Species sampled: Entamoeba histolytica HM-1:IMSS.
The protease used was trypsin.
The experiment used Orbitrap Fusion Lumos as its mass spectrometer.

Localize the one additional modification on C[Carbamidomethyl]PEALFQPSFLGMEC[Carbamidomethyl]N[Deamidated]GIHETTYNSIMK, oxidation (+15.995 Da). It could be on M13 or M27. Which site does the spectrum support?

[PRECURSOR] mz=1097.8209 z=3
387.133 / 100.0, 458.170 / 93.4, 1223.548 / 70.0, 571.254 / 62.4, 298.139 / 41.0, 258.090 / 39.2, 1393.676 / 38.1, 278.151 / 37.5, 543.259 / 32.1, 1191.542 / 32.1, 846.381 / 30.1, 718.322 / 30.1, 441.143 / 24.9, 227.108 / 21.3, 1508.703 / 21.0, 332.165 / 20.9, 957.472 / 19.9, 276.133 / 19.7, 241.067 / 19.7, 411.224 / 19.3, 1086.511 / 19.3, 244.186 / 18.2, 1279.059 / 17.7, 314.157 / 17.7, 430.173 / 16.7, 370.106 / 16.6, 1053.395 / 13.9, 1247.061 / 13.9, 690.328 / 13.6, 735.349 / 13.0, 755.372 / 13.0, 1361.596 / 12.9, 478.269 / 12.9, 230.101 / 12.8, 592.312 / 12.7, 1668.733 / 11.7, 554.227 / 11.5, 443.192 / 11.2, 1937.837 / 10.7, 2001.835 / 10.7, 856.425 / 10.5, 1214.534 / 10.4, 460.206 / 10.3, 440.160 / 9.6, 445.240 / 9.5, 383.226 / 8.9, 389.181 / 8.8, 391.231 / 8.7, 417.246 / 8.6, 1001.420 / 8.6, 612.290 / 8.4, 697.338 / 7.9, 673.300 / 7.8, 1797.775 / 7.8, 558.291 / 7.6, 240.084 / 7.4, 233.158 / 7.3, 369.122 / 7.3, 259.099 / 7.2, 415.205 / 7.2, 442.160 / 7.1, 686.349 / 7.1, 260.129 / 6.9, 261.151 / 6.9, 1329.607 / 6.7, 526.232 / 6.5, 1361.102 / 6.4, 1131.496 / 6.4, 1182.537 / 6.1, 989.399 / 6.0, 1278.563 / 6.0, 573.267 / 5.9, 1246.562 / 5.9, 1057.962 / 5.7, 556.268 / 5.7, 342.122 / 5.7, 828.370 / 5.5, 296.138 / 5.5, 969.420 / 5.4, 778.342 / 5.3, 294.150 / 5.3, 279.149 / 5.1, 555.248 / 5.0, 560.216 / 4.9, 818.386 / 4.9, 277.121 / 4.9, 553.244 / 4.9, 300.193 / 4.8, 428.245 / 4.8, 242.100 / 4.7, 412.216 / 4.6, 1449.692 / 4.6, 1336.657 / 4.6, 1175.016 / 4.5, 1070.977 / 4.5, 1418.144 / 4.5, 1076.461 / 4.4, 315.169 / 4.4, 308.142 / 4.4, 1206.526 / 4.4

site: M13 | peptide: C[Carbamidomethyl]PEALFQPSFLGM[Oxidation]EC[Carbamidomethyl]N[Deamidated]GIHETTYNSIMK. The assignment to M13 agrees with y2 at 278.151, y8 at 957.472 and y12 at 1393.676, while the assignment to M27 does not.

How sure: very high, 99%
Assignments: {"278.151": "y2 +MK", "478.269": "y4 +SI", "592.312": "y5 +N", "755.372": "y6 +Y", "856.425": "y7 +T", "957.472": "y8 +T", "1086.511": "y9 +E", "612.290": "y10^2 +H", "1336.657": "y11 +I", "1393.676": "y12 +G", "697.338": "y12^2", "1508.703": "y13 +N[Deamidated]", "1668.733": "y14 +C[Carbamidomethyl]", "1797.775": "y15 +E", "2001.835": "y17 +GM[Oxidation]", "1001.420": "y17^2", "1057.962": "y18^2 +L", "1131.496": "y19^2 +F", "1175.016": "y20^2 +S", "1223.548": "y21^2 +P", "1361.102": "y23^2 +FQ", "258.090": "b2 +C[Carbamidomethyl]P", "387.133": "b3 +E", "458.170": "b4 +A", "571.254": "b5 +L", "718.322": "b6 +F", "846.381": "b7 +Q", "1937.837": "y17-CH4SO", "969.420": "y17-CH4SO^2", "1191.542": "y21-CH4SO^2", "1214.534": "y21-H2O^2", "1278.563": "y22-H2O^2", "1279.059": "y22-NH3^2", "369.122": "b3-H2O", "440.160": "b4-H2O", "553.244": "b5-H2O", "828.370": "b7-H2O", "430.173": "a4", "543.259": "a5", "690.328": "a6", "818.386": "a7", "276.133": "FQ internal", "298.139": "PEA internal", "332.165": "SIM internal", "411.224": "PEAL internal", "558.291": "PEALF internal", "686.349": "PEALFQ internal", "1361.596": "y23^2 M+1"}